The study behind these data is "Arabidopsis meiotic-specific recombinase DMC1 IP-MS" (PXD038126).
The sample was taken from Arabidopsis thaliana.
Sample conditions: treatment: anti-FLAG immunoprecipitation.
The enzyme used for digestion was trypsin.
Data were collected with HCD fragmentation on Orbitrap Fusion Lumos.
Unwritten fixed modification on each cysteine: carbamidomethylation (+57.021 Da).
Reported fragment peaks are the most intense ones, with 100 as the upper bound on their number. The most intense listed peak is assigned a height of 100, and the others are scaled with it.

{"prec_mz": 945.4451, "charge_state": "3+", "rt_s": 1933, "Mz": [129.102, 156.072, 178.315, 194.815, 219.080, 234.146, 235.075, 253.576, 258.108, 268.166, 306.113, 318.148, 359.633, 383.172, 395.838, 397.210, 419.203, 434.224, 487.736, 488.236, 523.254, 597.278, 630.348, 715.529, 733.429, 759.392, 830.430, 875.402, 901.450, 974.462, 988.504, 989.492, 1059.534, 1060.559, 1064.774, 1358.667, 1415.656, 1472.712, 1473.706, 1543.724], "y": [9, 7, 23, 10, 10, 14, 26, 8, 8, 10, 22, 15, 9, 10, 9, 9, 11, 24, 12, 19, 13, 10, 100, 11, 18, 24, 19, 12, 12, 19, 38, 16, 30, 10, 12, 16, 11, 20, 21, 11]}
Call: M(ox)SALSSGGPAVAM(ox)VAGGGGGGAASAAEPVAESK
Certainty: 0.99
Modifications: oxidation on M1 and oxidation on M13 | Calculated mass: 2833.3222 Da | Bonds covered: 17 of 32 | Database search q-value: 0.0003 | From protein: Large ribosomal subunit protein P2x (RPP2C, Q9LH85) | Protein's organism: Arabidopsis thaliana | Neutral mass: 2833.313 Da | Order taken from the database: M1-S2, S5-A10, A12-V14, G18-A22, P28-V29, A30-E31, S32-K33
Labelled peaks: y1-H2O at 129.102, internal AM(ox) at 219.080, y2 at 234.146, b2 at 235.075, internal PAV at 268.166, b3 at 306.113, internal VAM(ox) at 318.148, internal AEPV at 397.210, b4 at 419.203, y4 at 434.224, y6 at 630.348, y7 at 759.392, y8 at 830.430, b10 at 875.402, y9 at 901.450, b11 at 974.462, y10 at 988.504, y11 at 1059.534, y16 at 1358.667, y17 at 1415.656, y18 at 1472.712, y18 isotope at 1473.706, y19 at 1543.724